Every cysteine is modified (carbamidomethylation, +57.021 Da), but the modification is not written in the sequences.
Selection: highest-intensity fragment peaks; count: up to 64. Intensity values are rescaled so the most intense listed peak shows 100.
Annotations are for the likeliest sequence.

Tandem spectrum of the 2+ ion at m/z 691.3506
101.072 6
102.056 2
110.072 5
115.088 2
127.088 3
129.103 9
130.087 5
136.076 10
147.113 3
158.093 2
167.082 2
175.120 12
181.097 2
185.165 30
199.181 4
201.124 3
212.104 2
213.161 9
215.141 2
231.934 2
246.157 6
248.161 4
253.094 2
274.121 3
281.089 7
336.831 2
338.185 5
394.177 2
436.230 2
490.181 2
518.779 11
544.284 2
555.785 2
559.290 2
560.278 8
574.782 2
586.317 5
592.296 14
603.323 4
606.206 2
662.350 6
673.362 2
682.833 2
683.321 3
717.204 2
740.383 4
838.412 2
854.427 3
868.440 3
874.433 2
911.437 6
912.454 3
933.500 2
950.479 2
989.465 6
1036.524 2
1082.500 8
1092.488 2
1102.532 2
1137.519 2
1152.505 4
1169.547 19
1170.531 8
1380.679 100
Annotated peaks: 101.072 Q immonium, 102.056 E immonium, 129.103 y1-H2O, 130.087 y1-NH3, 136.076 Y immonium, 147.113 y1, 185.165 a2, 213.161 b2, 248.161 y2, 592.296 y5, 682.833 p-NH3(2+), 854.427 y7, 1169.547 y11
Possible identities:
* VLSGNGYVSQETK [0.99]
Molecular formula: C59H96N16O22
Calculated mass: 1380.6885 Da
Error: -1.3 ppm
Share of listed intensity explained: 29%
Observed mass: 1380.687 Da

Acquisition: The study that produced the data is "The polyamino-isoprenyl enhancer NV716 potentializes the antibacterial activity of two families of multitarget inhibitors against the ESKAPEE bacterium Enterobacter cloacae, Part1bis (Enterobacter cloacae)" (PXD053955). Sample: Enterobacter cloacae. Experimental condition: strain: ATCC 23355; material: cell lysate; extract: streptavidin enrichment of click-labelled proteins. The proteins were cleaved with trypsin. The experiment used Q Exactive Plus as its mass spectrometer. Note that fragments of known charge are reported as if singly charged.